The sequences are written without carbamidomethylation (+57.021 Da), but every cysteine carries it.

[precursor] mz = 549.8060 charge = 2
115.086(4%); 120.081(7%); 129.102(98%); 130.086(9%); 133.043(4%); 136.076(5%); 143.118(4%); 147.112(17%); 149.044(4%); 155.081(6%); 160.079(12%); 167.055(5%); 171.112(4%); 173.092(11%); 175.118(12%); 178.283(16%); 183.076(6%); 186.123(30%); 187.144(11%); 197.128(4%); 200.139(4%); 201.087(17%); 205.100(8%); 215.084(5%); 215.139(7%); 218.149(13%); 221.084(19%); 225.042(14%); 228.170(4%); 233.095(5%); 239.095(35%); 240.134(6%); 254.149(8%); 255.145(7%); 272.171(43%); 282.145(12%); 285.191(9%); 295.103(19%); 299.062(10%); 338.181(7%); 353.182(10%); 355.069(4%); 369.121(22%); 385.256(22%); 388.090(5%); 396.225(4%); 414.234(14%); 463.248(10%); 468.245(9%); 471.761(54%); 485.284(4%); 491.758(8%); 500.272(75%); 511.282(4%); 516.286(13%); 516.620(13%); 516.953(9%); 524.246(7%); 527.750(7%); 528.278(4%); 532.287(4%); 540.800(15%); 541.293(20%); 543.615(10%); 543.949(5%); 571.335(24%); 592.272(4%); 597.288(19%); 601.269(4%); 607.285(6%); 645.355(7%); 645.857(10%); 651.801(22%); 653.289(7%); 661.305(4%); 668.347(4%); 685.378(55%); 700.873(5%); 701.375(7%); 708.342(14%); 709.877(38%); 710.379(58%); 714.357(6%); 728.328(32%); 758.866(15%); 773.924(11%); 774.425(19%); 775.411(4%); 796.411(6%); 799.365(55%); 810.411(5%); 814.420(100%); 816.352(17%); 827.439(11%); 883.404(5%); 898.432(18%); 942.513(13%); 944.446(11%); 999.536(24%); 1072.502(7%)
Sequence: VGKENWLPR
Posterior probability: 0.99
Precursor error: -0.7 ppm | Share of listed intensity explained: 44% | Cleavages seen: 8 of 8 | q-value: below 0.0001 | From protein: E3 ubiquitin-protein ligase Itchy homolog (ITCH, Q96J02) | Protein positions: 859-867 | Protein's organism: Homo sapiens
What each peak is:
mz,ion
175.118,y1+
272.171,y2+
385.256,y3+
571.335,y4+
685.378,y5+
814.420,y6+
942.513,y7+
471.761,y7++
999.536,y8+
500.272,y8++
285.191,b3+
414.234,b4+
528.278,b5+
714.357,b6+
827.439,b7+
255.145,y2-NH3+
668.347,y5-NH3+
796.411,y6-H2O+
463.248,y7-NH3++
491.758,y8-NH3++
396.225,b4-H2O+
810.411,b7-NH3+
129.102,a2+
540.800,parent-H2O++
541.293,parent-NH3++
186.123,internal GK

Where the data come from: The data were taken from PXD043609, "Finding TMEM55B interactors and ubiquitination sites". Source organism: Homo sapiens. Experimental condition: strain: U2OS; material: cells; genotype: overexpression of TMEM55B-GFP; extract: GFP immunoprecipitation, gel bands. Protease: trypsin. Acquisition: HCD on Orbitrap Fusion Lumos.